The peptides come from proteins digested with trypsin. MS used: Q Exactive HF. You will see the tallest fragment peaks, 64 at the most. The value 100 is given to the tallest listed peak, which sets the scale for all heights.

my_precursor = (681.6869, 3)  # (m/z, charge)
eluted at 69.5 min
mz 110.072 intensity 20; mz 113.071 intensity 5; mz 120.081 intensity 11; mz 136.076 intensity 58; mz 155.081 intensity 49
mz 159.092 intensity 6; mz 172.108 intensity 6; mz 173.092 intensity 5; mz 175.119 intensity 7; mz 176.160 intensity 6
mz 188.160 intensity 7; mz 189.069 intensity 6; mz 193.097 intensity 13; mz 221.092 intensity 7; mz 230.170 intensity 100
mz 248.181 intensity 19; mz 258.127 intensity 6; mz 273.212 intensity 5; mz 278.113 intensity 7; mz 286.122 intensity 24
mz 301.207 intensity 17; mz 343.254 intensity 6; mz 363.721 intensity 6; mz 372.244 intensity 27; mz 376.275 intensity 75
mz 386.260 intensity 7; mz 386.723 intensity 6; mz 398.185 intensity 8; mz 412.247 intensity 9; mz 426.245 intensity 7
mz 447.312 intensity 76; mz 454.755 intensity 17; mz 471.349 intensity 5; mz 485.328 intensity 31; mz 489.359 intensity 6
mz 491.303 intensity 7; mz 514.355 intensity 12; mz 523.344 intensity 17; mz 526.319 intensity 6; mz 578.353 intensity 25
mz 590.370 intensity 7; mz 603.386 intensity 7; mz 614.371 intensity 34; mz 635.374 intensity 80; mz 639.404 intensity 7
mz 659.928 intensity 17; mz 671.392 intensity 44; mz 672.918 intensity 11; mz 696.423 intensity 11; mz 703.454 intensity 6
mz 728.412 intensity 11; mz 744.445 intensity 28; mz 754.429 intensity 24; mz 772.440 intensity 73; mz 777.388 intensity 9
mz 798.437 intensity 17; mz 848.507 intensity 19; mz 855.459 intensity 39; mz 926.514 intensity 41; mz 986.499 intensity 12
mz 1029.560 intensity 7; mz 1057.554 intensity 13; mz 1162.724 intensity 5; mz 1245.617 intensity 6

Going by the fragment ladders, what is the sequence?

Precursor record: m/z 681.6869 | charge 3+ | neutral mass 2042.039 Da.

y series | from C-terminus | start H2O + H+ (19.018):
y1 376.275: +357.257 = K(+229.16)
y2 447.312: +71.037 = A
y3 578.353: +131.041 = M
y4 635.374: +57.021 = G
y5 798.437: +163.063 = Y
y6 855.459: +57.022 = G
y7 986.499: +131.040 = M
Step from the last y ion to MH+: 1056.55 = an unassigned stretch

b ladder from the N-terminus, baseline proton = 1.007:
b1 301.207: +300.200 = A with the terminal +229.16
b2 372.244: +71.037 = A
b3 485.328: +113.084 = L/I
b4 614.371: +129.043 = E
b5 671.392: +57.021 = G
b6 772.440: +101.048 = T
b8 926.514: +154.074 = a gap, perhaps G + P
b9 1057.554: +131.040 = M
b11 1245.617: +188.063 = a gap, perhaps G + M, or S + T

These steps get as far as (+229.16)-AALEGT<154.074>MMGYGMAK(+229.16), leaving the gaps open. Each L may be isoleucine.

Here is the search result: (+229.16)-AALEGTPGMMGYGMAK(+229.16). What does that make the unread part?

PG accounts for the 154.074 gap (calc. 154.074).
Calculated mass 2042.040 Da; observed 2042.039 Da.

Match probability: 99%
Peak identities:
230.170  tag ion
635.374  y4
447.312  y2
376.275  y1
772.440  b6
136.076  Y immonium
155.081  int(PG)
671.392  b5
926.514  b8
855.459  y6
614.371  b4
485.328  b3
744.445  a6
372.244  b2
578.353  y3
754.429  b6-H2O
286.122  int(PGM)
301.207  b1
798.437  y5
1057.554  b9
193.097  int(GY-CO)
986.499  y7
221.092  int(GY)
278.113  int(GYG)
1029.560  a9
189.069  int(GM)
1245.617  b11
273.212  a1